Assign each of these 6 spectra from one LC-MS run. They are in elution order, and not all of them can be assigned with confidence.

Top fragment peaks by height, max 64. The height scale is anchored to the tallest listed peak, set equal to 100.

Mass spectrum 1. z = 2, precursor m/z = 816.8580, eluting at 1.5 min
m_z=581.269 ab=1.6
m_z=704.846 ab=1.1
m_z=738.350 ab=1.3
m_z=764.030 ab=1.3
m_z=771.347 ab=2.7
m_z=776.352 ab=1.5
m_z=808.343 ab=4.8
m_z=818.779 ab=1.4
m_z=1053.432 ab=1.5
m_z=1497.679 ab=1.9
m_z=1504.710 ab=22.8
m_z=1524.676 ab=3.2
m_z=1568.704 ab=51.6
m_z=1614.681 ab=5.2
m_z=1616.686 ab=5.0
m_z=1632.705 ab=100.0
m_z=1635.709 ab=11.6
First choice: YRQEVNM(ox)DAM(ox)STR [low, 60%] or another sequence or form [low, 40%]
Fragment assignments:
y5: 581.269
prec-NH3²⁺: 808.343
prec: 1632.705

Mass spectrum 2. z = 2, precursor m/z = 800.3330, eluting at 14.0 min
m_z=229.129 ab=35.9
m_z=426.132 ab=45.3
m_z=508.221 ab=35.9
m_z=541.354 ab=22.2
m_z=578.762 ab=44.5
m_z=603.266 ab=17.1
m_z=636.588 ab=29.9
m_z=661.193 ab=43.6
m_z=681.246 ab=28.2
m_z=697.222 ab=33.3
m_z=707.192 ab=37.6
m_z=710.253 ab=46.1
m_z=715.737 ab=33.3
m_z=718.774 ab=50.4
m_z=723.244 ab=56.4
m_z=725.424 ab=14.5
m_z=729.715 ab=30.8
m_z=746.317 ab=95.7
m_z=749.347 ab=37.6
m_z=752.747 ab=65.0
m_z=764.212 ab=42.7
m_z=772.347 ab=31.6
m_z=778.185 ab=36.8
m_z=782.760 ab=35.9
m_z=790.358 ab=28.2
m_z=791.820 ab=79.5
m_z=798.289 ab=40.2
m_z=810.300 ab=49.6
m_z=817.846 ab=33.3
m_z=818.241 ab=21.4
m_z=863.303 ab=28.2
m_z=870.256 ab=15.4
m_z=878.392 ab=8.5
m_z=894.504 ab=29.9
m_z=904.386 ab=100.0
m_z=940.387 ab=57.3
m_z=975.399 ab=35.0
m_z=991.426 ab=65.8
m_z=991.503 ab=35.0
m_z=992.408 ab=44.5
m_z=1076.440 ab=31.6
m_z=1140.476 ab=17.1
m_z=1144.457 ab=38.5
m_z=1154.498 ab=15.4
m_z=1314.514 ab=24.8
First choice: LDGC(cam)YSNEEEQQK [high, 90%]
Calculated mass: 1598.6519 Da
Fragment assignments:
y6: 790.358
y7: 904.386
y8: 991.426
y9: 1154.498
y10: 1314.514
b7: 810.300
y6-H2O: 772.347
prec-NH3²⁺: 791.820

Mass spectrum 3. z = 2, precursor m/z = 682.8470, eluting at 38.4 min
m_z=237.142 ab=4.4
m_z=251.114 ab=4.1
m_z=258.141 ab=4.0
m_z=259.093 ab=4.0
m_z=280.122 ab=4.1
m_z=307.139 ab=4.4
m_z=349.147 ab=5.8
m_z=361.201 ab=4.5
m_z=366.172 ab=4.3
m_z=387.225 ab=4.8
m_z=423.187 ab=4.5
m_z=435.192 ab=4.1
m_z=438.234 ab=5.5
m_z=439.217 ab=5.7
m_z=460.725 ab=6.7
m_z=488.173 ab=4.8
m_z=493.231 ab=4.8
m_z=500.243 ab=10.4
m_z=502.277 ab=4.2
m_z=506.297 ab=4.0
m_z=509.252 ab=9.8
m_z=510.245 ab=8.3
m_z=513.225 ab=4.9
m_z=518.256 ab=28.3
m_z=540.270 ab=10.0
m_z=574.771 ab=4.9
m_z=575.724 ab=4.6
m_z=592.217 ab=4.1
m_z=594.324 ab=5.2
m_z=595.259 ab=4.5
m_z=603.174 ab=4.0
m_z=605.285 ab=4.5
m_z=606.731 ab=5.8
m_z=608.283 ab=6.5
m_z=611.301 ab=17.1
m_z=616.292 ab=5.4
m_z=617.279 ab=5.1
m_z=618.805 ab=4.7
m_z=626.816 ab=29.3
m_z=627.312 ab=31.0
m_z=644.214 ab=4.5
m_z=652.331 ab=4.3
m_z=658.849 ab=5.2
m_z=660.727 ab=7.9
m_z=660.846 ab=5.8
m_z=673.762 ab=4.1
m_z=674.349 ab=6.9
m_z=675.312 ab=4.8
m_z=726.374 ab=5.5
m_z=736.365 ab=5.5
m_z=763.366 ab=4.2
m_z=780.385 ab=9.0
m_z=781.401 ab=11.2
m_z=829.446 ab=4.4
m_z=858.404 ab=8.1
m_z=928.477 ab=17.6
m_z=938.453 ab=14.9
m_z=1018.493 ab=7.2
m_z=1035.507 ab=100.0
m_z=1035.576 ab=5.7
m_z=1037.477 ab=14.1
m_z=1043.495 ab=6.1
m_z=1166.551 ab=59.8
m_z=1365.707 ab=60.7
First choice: VVMPGTQNVEYK [very high, 99%]
Calculated mass: 1363.6806 Da
Fragment assignments:
y3: 439.217
y5: 652.331
y6: 780.385
y8: 938.453
y9: 1035.507
y9²⁺: 518.256
y10: 1166.551
y6-NH3: 763.366
y8-H2O²⁺: 460.725
y9-H2O²⁺: 509.252
y10-H2O²⁺: 574.771

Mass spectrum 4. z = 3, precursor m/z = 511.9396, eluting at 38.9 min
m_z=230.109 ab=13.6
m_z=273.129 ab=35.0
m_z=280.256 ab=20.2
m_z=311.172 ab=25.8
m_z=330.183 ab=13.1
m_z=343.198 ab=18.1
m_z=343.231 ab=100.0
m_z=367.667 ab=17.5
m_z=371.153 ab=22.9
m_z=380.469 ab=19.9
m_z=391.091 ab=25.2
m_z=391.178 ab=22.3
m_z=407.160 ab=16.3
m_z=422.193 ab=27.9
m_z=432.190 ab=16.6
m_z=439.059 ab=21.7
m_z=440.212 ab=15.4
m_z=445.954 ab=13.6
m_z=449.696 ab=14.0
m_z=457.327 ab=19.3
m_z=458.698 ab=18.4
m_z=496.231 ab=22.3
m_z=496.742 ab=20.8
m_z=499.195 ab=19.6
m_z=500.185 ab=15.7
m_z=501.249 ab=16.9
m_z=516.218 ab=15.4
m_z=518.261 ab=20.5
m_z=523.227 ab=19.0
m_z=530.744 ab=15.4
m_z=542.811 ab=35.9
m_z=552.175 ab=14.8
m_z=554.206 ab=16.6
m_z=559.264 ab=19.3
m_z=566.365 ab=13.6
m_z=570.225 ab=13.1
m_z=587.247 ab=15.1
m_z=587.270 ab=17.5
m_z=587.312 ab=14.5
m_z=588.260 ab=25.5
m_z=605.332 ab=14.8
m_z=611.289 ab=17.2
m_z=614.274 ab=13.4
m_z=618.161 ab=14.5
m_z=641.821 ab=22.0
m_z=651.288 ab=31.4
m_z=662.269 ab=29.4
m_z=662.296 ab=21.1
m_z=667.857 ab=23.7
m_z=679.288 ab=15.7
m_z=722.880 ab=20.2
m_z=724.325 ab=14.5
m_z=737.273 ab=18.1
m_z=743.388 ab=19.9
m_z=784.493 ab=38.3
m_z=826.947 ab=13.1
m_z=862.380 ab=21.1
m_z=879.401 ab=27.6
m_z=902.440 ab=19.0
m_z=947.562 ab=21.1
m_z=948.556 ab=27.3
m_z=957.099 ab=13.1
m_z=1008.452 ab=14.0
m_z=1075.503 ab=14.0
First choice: AQSYHYVTQLPVK [high, 90%]
Calculated mass: 1532.7987 Da
Fragment assignments:
y3: 343.231
y7: 784.493
y8: 947.562
y9²⁺: 542.811
y11²⁺: 667.857
b5: 587.247
y12-H2O²⁺: 722.880
b4-H2O: 432.190
b5-NH3: 570.225
b9-H2O²⁺: 530.744
a5: 559.264
int. TQL: 343.198
int. QSYH: 516.218

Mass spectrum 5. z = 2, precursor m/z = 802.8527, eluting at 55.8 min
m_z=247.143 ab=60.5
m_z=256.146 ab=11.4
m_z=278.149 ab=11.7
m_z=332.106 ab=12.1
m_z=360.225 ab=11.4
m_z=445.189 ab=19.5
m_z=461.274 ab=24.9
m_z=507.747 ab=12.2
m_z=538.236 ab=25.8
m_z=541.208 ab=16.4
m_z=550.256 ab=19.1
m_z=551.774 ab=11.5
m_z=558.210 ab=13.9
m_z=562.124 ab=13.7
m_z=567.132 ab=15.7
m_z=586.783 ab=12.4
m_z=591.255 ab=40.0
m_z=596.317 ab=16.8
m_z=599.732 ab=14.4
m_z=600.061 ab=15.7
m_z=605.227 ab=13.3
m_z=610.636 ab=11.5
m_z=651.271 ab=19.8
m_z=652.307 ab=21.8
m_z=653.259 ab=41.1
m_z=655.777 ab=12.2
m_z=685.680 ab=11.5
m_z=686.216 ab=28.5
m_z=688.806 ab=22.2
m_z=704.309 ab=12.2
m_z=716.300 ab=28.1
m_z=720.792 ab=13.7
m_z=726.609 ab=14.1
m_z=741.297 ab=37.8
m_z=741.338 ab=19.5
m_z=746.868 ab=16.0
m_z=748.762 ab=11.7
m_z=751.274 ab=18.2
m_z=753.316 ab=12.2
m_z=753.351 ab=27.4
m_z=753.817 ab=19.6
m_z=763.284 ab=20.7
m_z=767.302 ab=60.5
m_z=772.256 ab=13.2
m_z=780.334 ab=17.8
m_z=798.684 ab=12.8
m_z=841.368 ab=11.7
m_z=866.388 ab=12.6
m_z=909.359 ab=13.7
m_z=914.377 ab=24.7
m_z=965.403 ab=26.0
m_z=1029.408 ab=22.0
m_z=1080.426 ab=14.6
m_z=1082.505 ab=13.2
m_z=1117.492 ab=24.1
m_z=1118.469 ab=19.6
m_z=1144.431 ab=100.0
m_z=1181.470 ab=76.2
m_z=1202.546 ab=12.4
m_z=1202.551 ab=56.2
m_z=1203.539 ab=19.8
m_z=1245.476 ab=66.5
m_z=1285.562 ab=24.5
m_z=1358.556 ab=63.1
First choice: VFITDDFNDM(ox)M(ox)PK [very high, 99%]
Calculated mass: 1603.6898 Da
Fragment assignments:
y4: 538.236
y5: 653.259
y6: 767.302
y7: 914.377
y8: 1029.408
y9: 1144.431
y10: 1245.476
y11: 1358.556
y12²⁺: 753.316
b2: 247.143
b3: 360.225
b4: 461.274
y8-CH4SO: 965.403
y9-CH4SO: 1080.426
y10-CH4SO: 1181.470
int. TDD: 332.106
int. ITDD: 445.189
y12²⁺ M+1: 753.817

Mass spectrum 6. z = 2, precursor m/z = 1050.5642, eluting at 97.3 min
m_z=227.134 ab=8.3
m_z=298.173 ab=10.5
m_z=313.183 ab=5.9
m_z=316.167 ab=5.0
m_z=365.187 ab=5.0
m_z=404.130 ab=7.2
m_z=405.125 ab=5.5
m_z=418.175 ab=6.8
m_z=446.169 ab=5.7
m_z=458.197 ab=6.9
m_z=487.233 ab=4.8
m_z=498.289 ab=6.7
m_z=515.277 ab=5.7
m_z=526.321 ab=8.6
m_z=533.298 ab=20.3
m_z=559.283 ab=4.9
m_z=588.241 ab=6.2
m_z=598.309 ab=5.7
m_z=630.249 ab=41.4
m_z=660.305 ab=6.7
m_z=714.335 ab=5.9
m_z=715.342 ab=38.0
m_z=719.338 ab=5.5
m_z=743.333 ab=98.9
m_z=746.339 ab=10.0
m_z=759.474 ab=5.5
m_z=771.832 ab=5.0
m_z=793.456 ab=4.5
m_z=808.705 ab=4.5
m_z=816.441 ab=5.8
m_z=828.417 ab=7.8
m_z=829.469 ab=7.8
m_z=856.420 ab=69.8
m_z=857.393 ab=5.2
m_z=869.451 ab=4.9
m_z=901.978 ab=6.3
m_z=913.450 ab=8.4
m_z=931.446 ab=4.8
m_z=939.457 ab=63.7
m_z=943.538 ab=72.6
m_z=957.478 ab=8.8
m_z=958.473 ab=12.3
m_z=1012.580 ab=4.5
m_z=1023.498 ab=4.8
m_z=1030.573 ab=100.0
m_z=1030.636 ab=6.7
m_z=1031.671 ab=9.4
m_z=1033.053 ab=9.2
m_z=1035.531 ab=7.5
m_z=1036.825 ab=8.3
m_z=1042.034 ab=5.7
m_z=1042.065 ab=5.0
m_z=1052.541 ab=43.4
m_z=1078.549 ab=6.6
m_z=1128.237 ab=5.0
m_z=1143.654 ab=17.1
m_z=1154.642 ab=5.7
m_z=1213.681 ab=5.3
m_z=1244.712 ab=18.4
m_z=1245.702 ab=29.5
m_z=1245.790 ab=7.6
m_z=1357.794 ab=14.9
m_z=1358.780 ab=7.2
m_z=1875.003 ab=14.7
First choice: ERDNIDITLQWLIQQSK [high, 85%] or another sequence or form [very low, 15%]
Calculated mass: 2099.1011 Da
Fragment assignments:
y8: 1030.573
y9: 1143.654
y10: 1244.712
y11: 1357.794
y13²⁺: 793.456
b6: 743.333
b7: 856.420
b8: 957.478
y8-H2O: 1012.580
b8-H2O: 939.457
b9-H2O: 1052.541
a6: 715.342
prec-NH3²⁺: 1042.034

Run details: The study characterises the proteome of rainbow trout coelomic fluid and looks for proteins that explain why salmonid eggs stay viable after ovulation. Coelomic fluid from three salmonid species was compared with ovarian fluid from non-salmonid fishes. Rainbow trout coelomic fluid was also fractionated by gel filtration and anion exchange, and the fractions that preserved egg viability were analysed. Proteins were subjected to digestion with trypsin. MS instrument: timsTOF Pro.